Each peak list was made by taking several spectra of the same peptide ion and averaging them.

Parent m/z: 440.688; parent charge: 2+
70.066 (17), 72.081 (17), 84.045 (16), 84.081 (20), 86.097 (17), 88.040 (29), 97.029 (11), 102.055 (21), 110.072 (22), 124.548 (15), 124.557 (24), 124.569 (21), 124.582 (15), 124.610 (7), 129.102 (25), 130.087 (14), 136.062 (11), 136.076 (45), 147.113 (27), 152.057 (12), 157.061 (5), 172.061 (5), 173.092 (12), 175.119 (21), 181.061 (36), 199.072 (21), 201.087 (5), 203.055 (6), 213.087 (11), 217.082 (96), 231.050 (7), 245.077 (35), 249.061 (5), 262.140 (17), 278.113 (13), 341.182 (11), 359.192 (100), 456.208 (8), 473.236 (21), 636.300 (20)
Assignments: 70.066 Imm-P, 84.045 Imm-E-H2O, 84.081 Imm-K-NH3, 88.040 a1, 102.055 Imm-E, 129.102 y1-H2O, 130.087 y1-NH3, 136.076 Imm-Y, 147.113 y1, 213.087 int PD, 217.082 a2, 245.077 b2, 262.140 y2, 278.113 int YN, 341.182 y3-H2O, 359.192 y3, 456.208 y4-NH3, 473.236 y4, 636.300 y5
Top hit: DEYNPDK [almost certain, 99%]
Chemical formula: C37H53N9O16; Theoretical neutral mass: 879.3610 Da; Backbone bonds with an ion: 5 of 6; Protein: DNA gyrase subunit B (gyrB, P0AES6); Organism: Escherichia coli

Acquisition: The sample is from Escherichia coli. Ion dissociation was performed by HCD.